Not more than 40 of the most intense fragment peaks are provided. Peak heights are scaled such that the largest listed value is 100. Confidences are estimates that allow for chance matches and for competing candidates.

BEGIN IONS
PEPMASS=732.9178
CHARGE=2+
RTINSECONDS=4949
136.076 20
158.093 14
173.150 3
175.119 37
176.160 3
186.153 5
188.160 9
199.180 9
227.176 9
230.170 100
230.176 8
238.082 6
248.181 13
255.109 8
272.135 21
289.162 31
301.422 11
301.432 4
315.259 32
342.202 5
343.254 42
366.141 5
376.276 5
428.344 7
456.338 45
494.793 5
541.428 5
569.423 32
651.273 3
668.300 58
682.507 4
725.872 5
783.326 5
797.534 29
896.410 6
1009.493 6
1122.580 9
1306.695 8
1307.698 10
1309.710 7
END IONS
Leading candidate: (+229.16)-LLIIDYSENR
Posterior probability: 99%
Elemental formula: C63[13C]4H110N15[15N]O20; Calculated mass: 1463.8187 Da; Explained intensity: 82%; Bonds covered: 7 of 9; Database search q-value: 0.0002; Protein's organism: Mus musculus; Residues the ladder does not order: Y6-E8
Annotation: 136.076 [immonium Y]; 158.093 [y1-17]; 175.119 [y1]; 199.180 [int(LI-28)]; 227.176 [int(LI)]; 230.170 [whole tag]; 272.135 [y2-17]; 289.162 [y2]; 315.259 [a1]; 342.202 [int(IID)]; 343.254 [b1]; 428.344 [a2]; 456.338 [b2]; 541.428 [a3]; 569.423 [b3]; 651.273 [y5-17]; 668.300 [y5]; 682.507 [b4]; 783.326 [y6]; 797.534 [b5]; 896.410 [y7]; 1009.493 [y8]; 1122.580 [y9]

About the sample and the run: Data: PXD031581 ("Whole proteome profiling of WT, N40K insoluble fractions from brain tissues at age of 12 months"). Source species: Mus musculus. Sample conditions: run type: fraction series; material: hippocampus; time: 12 months of age; extract: RIPA-insoluble fraction (8 M urea, 2% SDS); tmt mix: wild type and N40K transgenic; fraction: 25. Digested with trypsin. Acquisition: HCD on Q Exactive HF.